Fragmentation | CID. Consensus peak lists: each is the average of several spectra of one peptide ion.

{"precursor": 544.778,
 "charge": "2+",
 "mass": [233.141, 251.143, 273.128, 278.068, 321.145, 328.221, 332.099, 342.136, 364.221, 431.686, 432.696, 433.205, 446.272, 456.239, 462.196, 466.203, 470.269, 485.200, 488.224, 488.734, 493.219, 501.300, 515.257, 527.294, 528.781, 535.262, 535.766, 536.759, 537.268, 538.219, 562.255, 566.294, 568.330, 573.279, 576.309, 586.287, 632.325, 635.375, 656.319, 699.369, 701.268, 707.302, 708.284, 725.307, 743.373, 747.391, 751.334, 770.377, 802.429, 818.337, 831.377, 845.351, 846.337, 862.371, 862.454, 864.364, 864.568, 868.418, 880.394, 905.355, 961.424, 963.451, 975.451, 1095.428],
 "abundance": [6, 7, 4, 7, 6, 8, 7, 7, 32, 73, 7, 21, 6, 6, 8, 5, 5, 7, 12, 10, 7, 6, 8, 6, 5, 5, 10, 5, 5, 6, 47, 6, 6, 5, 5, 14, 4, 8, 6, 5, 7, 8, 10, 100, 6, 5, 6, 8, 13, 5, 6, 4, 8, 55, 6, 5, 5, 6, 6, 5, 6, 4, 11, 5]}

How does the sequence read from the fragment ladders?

The precursor, m/z 544.778 with charge state 2+, has neutral mass 1087.541 Da.

Stepping through the y ions from the C-terminus, beginning from water plus a proton (19.018):
y ion 433.205: +414.187 = an open gap
y ion 562.255: +129.050 = E
y ion 725.307: +163.052 = Y
y ion 862.371: +137.064 = H
y ion 975.451: +113.080 = L/I
Mass difference, last y ion to MH+: 113.10 = L/I

b series from the N-terminal end, starting value H+ (1.007):
b ion 364.221: +363.214 = an open gap
b ion 527.294: +163.073 = Y
b ion 656.319: +129.025 = E
b ion 770.377: +114.058 = perhaps N, or G + G
Mass difference, last b ion to MH+ minus H2O: 300.16 = an open gap

From these steps alone: LLHYE<gap 114.058><gap 300.16>. Each L may be isoleucine.

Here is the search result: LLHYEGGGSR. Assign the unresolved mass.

Gap 114.058 -> GG (114.043)
Gap 300.16 -> GSR (300.155)
The whole peptide comes to 1087.541 Da, against 1087.541 measured.

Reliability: 99%
Ion assignments: {"725.31": "y7", "431.69": "y8^2", "862.37": "y8", "562.26": "y6", "364.22": "b3", "433.21": "y5", "488.22": "y9^2", "975.45": "y9", "708.28": "y7-17", "488.73": "y9^2+i", "535.77": "precursor-18^2", "707.30": "y7-18", "770.38": "b7", "251.14": "int. LH", "656.32": "b5", "527.29": "b4", "273.13": "y6-17^2", "845.35": "y8-17"}